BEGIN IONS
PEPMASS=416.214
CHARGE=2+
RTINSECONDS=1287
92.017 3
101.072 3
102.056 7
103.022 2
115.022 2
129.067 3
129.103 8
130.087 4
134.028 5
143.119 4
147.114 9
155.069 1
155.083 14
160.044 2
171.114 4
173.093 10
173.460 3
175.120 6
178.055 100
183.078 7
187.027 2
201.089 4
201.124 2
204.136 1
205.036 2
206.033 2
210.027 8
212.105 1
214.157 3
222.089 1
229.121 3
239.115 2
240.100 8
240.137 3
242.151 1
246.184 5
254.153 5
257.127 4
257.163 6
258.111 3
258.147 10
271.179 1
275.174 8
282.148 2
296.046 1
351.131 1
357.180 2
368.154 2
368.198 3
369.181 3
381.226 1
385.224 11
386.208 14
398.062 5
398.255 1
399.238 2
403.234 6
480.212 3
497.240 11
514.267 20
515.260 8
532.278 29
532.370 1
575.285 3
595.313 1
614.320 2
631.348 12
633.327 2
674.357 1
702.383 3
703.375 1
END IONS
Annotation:
101.07  immonium Q
102.06  a1
129.10  y1-H2O
130.09  y1-NH3
147.11  y1
173.09  a2
183.08  b2-H2O
201.09  b2
257.16  y2-H2O
258.15  y2-NH3
275.17  y2
282.15  b3-H2O
357.18  int(VEQ)
385.22  y3-H2O
386.21  y3-NH3
403.23  y3
514.27  y4-H2O
532.28  y4
614.32  y5-NH3
631.35  y5
702.38  y6
Ranked matches:
1) EAVEQQK: 0.99
Modified residues: none; Calculated mass: 830.4134 Da; Intensity explained: 41%; Backbone bonds with an ion: 6 of 6; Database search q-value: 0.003; Taxon: Homo sapiens

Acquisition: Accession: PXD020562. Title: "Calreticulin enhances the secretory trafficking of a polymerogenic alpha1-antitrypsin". Material from Homo sapiens was analysed. Recorded for this sample: strain: Huh7.5; material: hepatoma cells; treatment: transfected with eYFP-ATZ; extract: GFP-Trap pull-down of eYFP-ATZ. Proteins were subjected to digestion with trypsin. Fragmentation | HCD.